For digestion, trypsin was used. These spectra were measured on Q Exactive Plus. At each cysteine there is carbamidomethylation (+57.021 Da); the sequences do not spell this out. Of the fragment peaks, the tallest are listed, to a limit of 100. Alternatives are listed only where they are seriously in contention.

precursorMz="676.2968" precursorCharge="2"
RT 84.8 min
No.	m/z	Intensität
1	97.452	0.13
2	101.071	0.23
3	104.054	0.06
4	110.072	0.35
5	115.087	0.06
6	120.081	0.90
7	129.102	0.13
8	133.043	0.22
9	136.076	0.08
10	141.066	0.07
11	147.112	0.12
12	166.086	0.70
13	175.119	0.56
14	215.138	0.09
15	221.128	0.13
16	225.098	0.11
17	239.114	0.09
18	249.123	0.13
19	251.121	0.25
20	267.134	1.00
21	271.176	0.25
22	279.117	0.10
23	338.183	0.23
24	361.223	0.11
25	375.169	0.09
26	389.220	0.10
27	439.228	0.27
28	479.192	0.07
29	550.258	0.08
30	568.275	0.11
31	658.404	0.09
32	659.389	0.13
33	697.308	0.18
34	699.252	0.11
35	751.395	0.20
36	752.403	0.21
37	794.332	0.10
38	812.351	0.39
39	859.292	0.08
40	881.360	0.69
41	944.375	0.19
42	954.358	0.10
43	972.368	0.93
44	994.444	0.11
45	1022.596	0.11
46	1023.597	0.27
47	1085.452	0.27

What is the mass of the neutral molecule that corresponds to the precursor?
That works out to 1350.579 Da: (m/z − 1.00728) × 2.

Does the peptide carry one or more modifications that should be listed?
No, none to report.

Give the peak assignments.
166.086 y1 +F
267.134 y2 +T
338.183 b3 +ISH
439.228 b4 +T
568.275 b5 +E
697.308 b6 +E
812.351 b7 +D
972.368 b8 +C
1085.452 b9 +L
249.123 y2-H2O
550.258 b5-H2O
794.332 b7-H2O
954.358 b8-H2O
944.375 a8
215.138 int LT
225.098 int SH
239.114 int HT
375.169 int CLT
110.072 immonium H
120.081 immonium F
133.043 immonium C(cam)

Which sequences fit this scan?
ISHTEEDCLTF, very strong, 99%

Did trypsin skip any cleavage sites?
No, none.

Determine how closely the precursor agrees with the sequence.
m/z calculated: 676.2954. Resulting error: +2.1 ppm.

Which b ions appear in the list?
b3, b4, b5, b6, b7, b8 and b9.